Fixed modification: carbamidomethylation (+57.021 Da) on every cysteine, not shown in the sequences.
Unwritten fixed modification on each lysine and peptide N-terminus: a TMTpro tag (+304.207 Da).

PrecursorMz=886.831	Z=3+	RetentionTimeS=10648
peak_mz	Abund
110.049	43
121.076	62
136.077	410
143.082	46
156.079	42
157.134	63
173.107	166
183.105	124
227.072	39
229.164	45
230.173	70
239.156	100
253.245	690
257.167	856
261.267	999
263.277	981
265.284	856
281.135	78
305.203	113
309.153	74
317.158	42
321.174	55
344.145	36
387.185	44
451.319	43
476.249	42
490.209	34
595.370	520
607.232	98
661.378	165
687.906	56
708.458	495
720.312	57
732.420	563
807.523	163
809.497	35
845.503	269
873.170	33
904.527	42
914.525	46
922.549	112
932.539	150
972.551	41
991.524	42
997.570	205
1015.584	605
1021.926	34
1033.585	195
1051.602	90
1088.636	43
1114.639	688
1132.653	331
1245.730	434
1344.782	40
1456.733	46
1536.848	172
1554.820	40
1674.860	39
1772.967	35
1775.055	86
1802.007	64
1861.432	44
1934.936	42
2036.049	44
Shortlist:
* IQDALSTVLQYAEDVLSGK [confident]
PTMs: only the fixed ones | Chemical formula: C106[13C]14H198N24[15N]4O38 | Bonds covered: 14 of 18 | Species: Cricetulus griseus | Observed mass: 2657.471 Da | Stretches of unproven order: I1-D3, Q10-Y11, S17-G18
Identified fragments: 136.077 is imm Y, 344.145 is internal-EDV, 387.185 is internal-DALS, 451.319 is y1+, 476.249 is internal-LQYA, 595.370 is y3+, 661.378 is b3+, 708.458 is y4+, 732.420 is b4+, 807.523 is y5+, 845.503 is b5+, 904.527 is y6-H2O+, 914.525 is b6-H2O+, 922.549 is y6+, 932.539 is b6+, 1015.584 is b7-H2O+, 1033.585 is b7+, 1051.602 is y7+, 1114.639 is b8-H2O+, 1132.653 is b8+, 1245.730 is b9+, 1536.848 is b11+

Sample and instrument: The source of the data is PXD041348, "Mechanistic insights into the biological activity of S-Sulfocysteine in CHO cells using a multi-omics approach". In terms of species, the sample is from Cricetulus griseus. Conditions of this sample: run type: fraction series; strain: CHO-K1 GS; material: cells; extract: tryptic peptides, high pH reversed-phase fraction; fraction: fraction 1. Protein cleavage by trypsin. Instrument: timsTOF Pro.